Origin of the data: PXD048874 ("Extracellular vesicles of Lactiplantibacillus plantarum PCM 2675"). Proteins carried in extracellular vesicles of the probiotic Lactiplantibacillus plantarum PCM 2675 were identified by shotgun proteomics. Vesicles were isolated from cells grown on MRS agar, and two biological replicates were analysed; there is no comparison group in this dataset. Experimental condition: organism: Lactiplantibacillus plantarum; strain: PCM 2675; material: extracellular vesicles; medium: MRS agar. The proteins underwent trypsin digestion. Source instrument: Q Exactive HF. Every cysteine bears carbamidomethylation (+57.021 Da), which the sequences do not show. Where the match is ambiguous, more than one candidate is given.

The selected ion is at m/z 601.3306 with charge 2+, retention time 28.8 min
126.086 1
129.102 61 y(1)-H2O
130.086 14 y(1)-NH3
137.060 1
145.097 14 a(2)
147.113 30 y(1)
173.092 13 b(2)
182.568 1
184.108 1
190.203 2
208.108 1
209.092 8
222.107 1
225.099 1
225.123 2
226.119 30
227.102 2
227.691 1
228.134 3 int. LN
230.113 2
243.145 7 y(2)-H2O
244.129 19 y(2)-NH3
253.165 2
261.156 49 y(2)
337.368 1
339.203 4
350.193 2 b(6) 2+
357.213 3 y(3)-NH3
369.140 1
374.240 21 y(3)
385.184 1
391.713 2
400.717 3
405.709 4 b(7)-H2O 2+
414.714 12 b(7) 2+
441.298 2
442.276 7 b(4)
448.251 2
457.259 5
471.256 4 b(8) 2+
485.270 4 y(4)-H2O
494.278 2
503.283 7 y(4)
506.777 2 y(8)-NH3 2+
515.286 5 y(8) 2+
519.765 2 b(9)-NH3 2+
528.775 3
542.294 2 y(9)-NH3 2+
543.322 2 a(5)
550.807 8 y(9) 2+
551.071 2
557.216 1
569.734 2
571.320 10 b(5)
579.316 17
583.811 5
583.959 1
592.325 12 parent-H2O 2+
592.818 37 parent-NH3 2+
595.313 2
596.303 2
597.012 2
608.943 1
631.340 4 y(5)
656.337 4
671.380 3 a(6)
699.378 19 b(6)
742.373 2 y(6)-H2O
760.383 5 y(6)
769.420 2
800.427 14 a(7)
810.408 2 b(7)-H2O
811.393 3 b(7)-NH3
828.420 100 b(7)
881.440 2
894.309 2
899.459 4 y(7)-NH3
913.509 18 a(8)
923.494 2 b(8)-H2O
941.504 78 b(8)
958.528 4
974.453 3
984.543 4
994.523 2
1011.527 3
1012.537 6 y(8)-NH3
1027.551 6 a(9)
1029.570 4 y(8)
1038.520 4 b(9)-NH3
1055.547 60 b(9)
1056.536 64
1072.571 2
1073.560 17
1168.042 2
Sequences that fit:
- TALREQELNK (prob. 99%)
Modified residues: none
Chemical formula: C50H88N16O18
Monoisotopic mass: 1200.6463 Da
Intensity explained: 75%
Bond coverage: 8 of 9
Source protein: Large ribosomal subunit protein uL29 (rpmC, Q88XX8)
Observed mass: 1200.647 Da